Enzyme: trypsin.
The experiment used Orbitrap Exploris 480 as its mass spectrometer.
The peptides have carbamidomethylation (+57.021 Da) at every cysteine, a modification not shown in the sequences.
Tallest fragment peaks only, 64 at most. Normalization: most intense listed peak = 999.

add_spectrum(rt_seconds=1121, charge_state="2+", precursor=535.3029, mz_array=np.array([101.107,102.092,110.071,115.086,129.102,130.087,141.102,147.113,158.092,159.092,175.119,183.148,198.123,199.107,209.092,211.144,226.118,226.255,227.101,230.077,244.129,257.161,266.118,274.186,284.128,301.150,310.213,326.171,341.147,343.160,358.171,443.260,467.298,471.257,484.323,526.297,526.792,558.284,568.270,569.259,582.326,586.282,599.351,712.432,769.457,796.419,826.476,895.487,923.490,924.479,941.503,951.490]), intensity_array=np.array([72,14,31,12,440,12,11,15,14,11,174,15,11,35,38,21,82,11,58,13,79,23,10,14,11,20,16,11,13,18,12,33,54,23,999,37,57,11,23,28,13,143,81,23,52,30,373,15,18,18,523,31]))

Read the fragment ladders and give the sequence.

For precursor m/z 535.3029 and charge 2+: neutral mass 1068.591 Da.

Here is the y series, read from the C-terminus and starting from water plus a proton (19.018):
y1 175.119: +156.101 = R
y2 274.186: +99.067 = V
y4 484.323: +210.137 = a gap consistent with L/I + P
y5 599.351: +115.028 = D
y6 712.432: +113.081 = L/I
y7 769.457: +57.025 = G
y8 826.476: +57.019 = G
y9 941.503: +115.027 = D
From the last y ion to the whole peptide (MH+): 128.10 = K

The b ladder begins at 1.007 (a proton) and is read from the N-terminus:
b2 244.129: +243.122 = a gap consistent with D + K, or R + S
b3 301.150: +57.021 = G
b4 358.171: +57.021 = G
b5 471.257: +113.086 = L/I
b6 586.282: +115.025 = D
b8 796.419: +210.137 = a gap consistent with L/I + P
b9 895.487: +99.068 = V
Going from the last b ion to the whole peptide (MH+ minus water): 156.10 = R

What the steps support is KDGGLD<210.137>VR; they leave the rest open. Leu and Ile weigh the same, so both are written L.

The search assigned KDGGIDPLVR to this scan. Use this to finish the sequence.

210.137 = PL (calculated 210.137)
Its calculated mass is 1068.593 Da, and the precursor gives 1068.591.

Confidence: almost certain, 99%
Peak annotations: a1 at 101.107, y1-NH3 at 158.092, y1 at 175.119, PL-CO internal at 183.148, PL internal at 211.144, b2-H2O at 226.118, b2-NH3 at 227.101, DGG internal at 230.077, b2 at 244.129, y2-NH3 at 257.161, y2 at 274.186, b3 at 301.150, PLV internal at 310.213, IDP internal at 326.171, b4-NH3 at 341.147, DGGI internal at 343.160, b4 at 358.171, a5 at 443.260, y4-NH3 at 467.298, b5 at 471.257, y4 at 484.323, precursor-H2O++ at 526.297, precursor-NH3++ at 526.792, a6 at 558.284, b6-H2O at 568.270, b6-NH3 at 569.259, y5-NH3 at 582.326, b6 at 586.282, y5 at 599.351, y6 at 712.432, y7 at 769.457, b8 at 796.419, y8 at 826.476, b9 at 895.487, y9-H2O at 923.490, y9-NH3 at 924.479, y9 at 941.503